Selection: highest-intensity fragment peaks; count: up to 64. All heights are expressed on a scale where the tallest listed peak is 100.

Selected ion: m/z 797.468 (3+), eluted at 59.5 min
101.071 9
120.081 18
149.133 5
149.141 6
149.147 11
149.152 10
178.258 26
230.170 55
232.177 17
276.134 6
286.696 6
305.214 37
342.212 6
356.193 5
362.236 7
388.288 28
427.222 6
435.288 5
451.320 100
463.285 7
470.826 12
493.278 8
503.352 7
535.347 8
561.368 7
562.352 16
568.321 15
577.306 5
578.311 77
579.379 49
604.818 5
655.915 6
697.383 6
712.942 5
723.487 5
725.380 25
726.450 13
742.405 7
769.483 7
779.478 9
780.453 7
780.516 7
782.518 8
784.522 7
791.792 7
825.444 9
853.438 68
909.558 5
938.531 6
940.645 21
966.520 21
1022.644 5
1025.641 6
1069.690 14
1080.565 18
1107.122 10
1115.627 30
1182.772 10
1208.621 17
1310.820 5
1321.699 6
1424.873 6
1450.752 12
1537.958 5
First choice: (+304.21)-GTDFQLNQLEGK(+304.21)K(+304.21)
Confidence in the match: very strong, 99%
Modified residues: a TMTpro tag on the N-terminus, a TMTpro tag on K12 and a TMTpro tag on K13 | Calculated monoisotopic mass: 2389.3787 Da | Matched intensity: 58% | Backbone bonds with an ion: 11 of 12 | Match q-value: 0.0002 | Order not shown by the fragments: G11-K12
What each peak is: imm Q at 101.071, imm F at 120.081, internal FQ at 276.134, tag ion at 305.214, internal QLN at 356.193, b1 at 362.236, a2 at 435.288, y1 at 451.320, b2 at 463.285, y3^2 at 470.826, y4^2 at 535.347, b3 at 578.311, y6^2 at 655.915, a4 at 697.383, y7^2 at 712.942, b4 at 725.380, y8^2 at 769.483, p-NH3^3 at 791.792, a5 at 825.444, b5 at 853.438, a6 at 938.531, y3 at 940.645, b6 at 966.520, y4 at 1069.690, b7 at 1080.565, y5 at 1182.772, b8 at 1208.621, y6 at 1310.820, b9 at 1321.699, y7 at 1424.873, b10 at 1450.752, y8 at 1537.958

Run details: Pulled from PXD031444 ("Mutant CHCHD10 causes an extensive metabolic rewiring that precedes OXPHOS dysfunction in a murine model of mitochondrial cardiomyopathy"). Sample organism: Mus musculus. The sample: material: heart. The digest was prepared with trypsin. Setup: Orbitrap Fusion Lumos, HCD.